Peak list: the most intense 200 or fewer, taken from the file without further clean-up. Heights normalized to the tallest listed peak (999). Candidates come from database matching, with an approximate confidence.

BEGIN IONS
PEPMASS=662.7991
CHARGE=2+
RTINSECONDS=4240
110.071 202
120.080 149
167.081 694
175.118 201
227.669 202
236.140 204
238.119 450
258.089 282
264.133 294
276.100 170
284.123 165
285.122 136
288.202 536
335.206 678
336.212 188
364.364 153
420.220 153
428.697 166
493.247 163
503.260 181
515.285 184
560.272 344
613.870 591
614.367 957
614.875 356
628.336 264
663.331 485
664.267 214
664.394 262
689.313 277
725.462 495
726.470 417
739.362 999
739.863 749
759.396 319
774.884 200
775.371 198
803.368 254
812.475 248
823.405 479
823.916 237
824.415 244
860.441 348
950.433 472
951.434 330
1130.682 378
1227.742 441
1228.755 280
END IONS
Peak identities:
175.118: y1
503.260: y4
560.272: y5
689.313: y6
803.368: y7
950.433: y8
276.100: b3
258.089: b3-H2O
120.080: immonium F
951.434: y8 isotope
Proposed peptide: GSMVFNEGEAQR, probability 0.99
Modified residues: none | Precursor error: -3.1 ppm | Matched intensity: 16% | Cleavages seen: 7 of 11 | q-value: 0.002 | Source protein: Ribosome-binding protein 1 (RRBP1, Q9P2E9) | Residues: 658-669 | Specificity: one end was not made by the enzyme | Stretches of unproven order: G1-M3, E9-Q11

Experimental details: Organism of origin: Homo sapiens. Experimental condition: material: colon biopsy tissue; clinical group: severe ulcerative colitis; treatment: none (no infliximab history). Peptides were produced with trypsin as the protease. The fragmentation method was HCD, and the measurements were made on Orbitrap Exploris 480.